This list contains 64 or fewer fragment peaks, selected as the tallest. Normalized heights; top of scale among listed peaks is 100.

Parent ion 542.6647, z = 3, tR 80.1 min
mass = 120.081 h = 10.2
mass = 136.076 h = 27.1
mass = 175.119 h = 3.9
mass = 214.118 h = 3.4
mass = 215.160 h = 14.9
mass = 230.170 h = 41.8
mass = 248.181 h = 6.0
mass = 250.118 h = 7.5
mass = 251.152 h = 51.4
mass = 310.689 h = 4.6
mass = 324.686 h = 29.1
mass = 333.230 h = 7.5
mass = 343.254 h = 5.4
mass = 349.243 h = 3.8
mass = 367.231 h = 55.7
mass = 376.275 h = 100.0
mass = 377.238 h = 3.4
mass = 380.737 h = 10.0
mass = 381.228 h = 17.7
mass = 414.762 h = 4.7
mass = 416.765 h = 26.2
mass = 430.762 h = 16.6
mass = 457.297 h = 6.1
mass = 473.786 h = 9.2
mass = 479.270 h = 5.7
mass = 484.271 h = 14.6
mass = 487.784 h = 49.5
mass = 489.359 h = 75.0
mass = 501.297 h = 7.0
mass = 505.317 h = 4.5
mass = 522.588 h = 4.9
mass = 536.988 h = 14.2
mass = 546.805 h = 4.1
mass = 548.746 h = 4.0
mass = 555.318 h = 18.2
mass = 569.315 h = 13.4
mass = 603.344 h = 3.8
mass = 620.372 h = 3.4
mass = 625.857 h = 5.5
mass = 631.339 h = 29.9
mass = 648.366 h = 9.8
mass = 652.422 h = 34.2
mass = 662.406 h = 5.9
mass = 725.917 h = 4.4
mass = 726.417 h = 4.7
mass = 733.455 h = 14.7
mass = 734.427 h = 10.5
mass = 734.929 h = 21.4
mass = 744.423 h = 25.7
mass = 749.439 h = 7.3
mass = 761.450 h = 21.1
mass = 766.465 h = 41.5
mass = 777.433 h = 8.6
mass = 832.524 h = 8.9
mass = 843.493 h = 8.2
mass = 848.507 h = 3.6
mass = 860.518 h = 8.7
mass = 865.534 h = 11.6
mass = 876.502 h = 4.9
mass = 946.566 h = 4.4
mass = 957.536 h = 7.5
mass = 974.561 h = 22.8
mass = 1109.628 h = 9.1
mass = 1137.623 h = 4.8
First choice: [TMT6plex]-RDFIVNYLK[TMT6plex] [near certain, 99%]
Modified residues: a TMT 6/10/11-plex tag on the N-terminus and a TMT 6/10/11-plex tag on K9; Precursor mass error: +1.0 ppm; Share of listed intensity explained: 74%; Bond coverage: 7 of 8; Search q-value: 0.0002; Precursor neutral mass: 1624.972 Da
Labelled peaks: 120.081: immonium F | 136.076: immonium Y | 214.118: internal VN | 230.170: tag ion | 251.152: b2 2+ | 324.686: b3 2+ | 376.275: y1 | 381.228: b4 2+ | 430.762: b5 2+ | 479.270: b6-NH3 2+ | 484.271: b2-NH3 | 487.784: b6 2+ | 489.359: y2 | 501.297: b2 | 536.988: prec-NH3 3+ | 569.315: b7 2+ | 620.372: a3 | 625.857: b8 2+ | 631.339: b3-NH3 | 648.366: b3 | 652.422: y3 | 733.455: a4 | 744.423: b4-NH3 | 749.439: y4-NH3 | 761.450: b4 | 766.465: y4 | 832.524: a5 | 843.493: b5-NH3 | 848.507: y5-NH3 | 860.518: b5 | 865.534: y5 | 946.566: a6 | 957.536: b6-NH3 | 974.561: b6 | 1109.628: a7 | 1137.623: b7

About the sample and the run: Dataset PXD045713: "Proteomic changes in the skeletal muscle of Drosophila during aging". organism=Drosophila melanogaster. Conditions of this sample: run type: fraction series; strain: w1118; material: thorax (skeletal muscle), male; mixed conditions: age 1 week and 8 weeks; fraction: 9. The sample was digested using trypsin. Note that the data were acquired on Orbitrap Fusion with HCD fragmentation.